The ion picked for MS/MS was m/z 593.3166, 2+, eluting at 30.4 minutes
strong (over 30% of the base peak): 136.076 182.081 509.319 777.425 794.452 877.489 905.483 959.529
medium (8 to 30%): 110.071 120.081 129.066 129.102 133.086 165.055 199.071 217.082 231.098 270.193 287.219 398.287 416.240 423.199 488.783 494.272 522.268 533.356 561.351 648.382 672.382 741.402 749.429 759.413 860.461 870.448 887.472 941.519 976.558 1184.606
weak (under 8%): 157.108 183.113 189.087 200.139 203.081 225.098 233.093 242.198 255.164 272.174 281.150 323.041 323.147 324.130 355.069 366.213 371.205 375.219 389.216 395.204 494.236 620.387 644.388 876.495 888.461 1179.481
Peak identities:
ion	m/z
y1 +Y	182.081
y2 +V	281.150
b2 +RI	270.193
b3 +K	398.287
b4 +Y	561.351
b5 +S	648.382
b6 +E	777.425
b6^2	389.216
b7 +Q	905.483
b4-H2O^2	272.174
b6-H2O	759.413
b7-H2O	887.472
b7-NH3	888.461
b8-NH3^2	494.272
a2	242.198
a4	533.356
a5	620.387
a6	749.429
a7	877.489
imm(Y)	136.076
Assignment: RIKYSEQVY - almost certain, 99%
Modified residues: none
Elemental formula: C54H84N14O16
Bond coverage: 7 of 8
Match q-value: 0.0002
Source protein: Serine/threonine-protein phosphatase 2B catalytic subunit gamma isoform (PPP3CC, P48454)
Protein positions: 163-171
Order not shown by the fragments: R1-I2

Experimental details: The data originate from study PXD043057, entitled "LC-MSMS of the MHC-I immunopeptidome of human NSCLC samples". Source organism: Homo sapiens. Sample details: material: lung tumor tissue; clinical group: non-small cell lung carcinoma; extract: MHC class I immunoprecipitation (W6/32), eluted peptides. The samples were not digested with a protease. MS instrument: orbitrap.